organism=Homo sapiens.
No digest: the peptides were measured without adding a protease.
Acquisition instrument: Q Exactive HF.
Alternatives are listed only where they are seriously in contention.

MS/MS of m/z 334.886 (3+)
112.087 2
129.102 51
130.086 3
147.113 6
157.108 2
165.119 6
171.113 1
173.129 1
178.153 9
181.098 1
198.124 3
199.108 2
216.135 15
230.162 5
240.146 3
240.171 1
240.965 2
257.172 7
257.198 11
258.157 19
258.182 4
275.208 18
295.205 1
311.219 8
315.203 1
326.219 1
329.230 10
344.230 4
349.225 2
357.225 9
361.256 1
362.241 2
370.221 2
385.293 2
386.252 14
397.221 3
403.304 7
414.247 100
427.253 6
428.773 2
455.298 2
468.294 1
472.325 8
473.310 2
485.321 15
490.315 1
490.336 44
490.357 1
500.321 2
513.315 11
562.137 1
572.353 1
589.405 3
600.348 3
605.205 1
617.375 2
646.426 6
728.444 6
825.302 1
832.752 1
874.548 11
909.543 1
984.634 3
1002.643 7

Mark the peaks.
147.113 y1 +K
275.208 y2 +K
403.304 y3 +K
490.336 y4 +S
589.405 y5 +V
295.205 y5 2+
646.426 y6 +G
258.157 b2 +RT
357.225 b3 +V
414.247 b4 +G
513.315 b5 +V
600.348 b6 +S
728.444 b7 +K
428.773 b8 2+ +K
129.102 y1-H2O
130.086 y1-NH3
257.198 y2-H2O
258.182 y2-NH3
385.293 y3-H2O
472.325 y4-H2O
473.310 y4-NH3
315.203 y6-NH3 2+
240.146 b2-H2O
397.221 b4-NH3
230.162 a2
329.230 a3
386.252 a4
485.321 a5
572.353 a6
1002.643 precursor
198.124 internal SK-H2O
216.135 internal SK
326.219 internal SKK-H2O
344.230 internal SKK
112.087 imm. R-NH3

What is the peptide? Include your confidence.
RTVGVSKKK
Reliability: almost certain